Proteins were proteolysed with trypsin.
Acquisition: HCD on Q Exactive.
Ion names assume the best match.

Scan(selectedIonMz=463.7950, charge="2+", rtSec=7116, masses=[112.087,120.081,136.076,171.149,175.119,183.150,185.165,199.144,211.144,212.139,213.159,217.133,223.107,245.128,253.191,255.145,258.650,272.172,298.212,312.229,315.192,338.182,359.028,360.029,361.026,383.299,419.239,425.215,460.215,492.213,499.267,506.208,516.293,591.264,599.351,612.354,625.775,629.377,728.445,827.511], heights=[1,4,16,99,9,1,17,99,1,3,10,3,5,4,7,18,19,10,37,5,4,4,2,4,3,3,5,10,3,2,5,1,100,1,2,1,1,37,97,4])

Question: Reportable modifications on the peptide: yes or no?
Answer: The answer is no.

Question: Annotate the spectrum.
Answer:
  175.119 y1
  272.172 y2
  419.239 y3
  516.293 y4
  258.650 y4^2
  629.377 y5
  315.192 y5^2
  728.445 y6
  827.511 y7
  199.144 b2
  298.212 b3
  255.145 y2-NH3
  499.267 y4-NH3
  612.354 y5-NH3
  171.149 a2
  183.150 LP-CO internal
  185.165 VL-CO internal
  211.144 LP internal
  213.159 VL internal
  217.133 PF-CO internal
  245.128 PF internal
  312.229 VVL internal
  112.087 imm R-NH3
  120.081 imm F

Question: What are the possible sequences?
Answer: VVVLPFPR, 0.99